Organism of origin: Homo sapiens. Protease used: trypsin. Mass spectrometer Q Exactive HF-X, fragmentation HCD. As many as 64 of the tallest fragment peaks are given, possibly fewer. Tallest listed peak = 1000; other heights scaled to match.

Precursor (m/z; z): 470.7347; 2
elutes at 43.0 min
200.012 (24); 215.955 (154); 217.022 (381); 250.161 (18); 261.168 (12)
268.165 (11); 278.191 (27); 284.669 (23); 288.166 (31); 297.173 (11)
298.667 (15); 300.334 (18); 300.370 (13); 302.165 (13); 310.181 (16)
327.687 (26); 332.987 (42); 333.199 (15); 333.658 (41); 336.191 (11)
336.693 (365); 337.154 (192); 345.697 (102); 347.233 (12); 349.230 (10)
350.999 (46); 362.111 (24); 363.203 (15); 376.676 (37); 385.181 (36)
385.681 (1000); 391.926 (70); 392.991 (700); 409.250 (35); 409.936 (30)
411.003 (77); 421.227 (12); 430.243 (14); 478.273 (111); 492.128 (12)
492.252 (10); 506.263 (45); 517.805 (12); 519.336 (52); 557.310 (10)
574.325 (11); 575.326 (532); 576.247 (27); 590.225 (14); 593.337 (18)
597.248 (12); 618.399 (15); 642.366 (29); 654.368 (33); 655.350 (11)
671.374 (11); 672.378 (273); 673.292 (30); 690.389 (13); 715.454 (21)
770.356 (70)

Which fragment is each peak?
y2 +ER(+6)	310.181
y3 +V	409.250
y4 +S(ph)	576.247
y5 +P	673.292
y5++	337.154
y6 +P	770.356
y6++	385.681
b3 +GLP	268.165
y4-H3PO4	478.273
y5-H3PO4	575.326
y5-H3PO4++	288.166
y6-H3PO4	672.378
y6-H3PO4++	336.693
y6-H2O++	376.676
PPS(ph) internal	362.111
PPS(ph)VE internal	590.225

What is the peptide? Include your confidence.
GLPPS(ph)VER(+6) (confident, 99%)

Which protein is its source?
RNA binding motif protein, X-linked-like-1 (RBMXL1, Q96E39), residues 347 to 354.

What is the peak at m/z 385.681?
The peak at m/z 385.681 is y6++: the last 6 residues (PPSVER), charge 2+.

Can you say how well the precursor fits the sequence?
The expected m/z is 470.7334, making the error +2.8 ppm.

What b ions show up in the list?
b3.